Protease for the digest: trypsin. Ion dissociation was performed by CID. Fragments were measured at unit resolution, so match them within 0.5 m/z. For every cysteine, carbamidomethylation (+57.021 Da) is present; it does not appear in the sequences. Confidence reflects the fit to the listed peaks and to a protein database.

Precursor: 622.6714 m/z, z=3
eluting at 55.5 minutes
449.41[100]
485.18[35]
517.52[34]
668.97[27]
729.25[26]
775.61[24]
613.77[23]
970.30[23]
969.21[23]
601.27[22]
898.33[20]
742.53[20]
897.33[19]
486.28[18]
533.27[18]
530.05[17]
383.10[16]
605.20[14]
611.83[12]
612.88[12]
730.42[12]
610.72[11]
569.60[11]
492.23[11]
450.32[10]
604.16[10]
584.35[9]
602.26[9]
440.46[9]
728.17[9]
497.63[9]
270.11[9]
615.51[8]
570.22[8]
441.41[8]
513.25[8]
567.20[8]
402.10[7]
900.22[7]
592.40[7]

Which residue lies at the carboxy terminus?
R (arginine).

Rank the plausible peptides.
IGVIGWGSQAPAQAQNLR, 0.99

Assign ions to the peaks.
270.11 [b(3) or y(2)-18], 383.10 [b(4)], 402.10 [y(3)], 449.41 [b(9)^2 or y(8)^2], 485.18 [b(10)^2 or y(9)^2], 513.25 [y(4)-17], 530.05 [y(4)], 592.40 [y(11)^2], 601.27 [y(5)], 602.26 [y(5)+i], 611.83 [y(12)-18^2], 668.97 [b(14)^2], 729.25 [y(6)], 730.42 [y(6)+i], 742.53 [y(14)^2], 897.33 [y(8)], 898.33 [b(9)]

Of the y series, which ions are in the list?
y3, y4, y5, y6, y8, y11 and y14.

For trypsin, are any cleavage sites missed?
None.

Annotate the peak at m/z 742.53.
m/z 742.53 is identified as y(14)^2, representing the last 14 residues (GWGSQAPAQAQNLR), charge 2+.

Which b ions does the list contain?
b4, b9 and b14.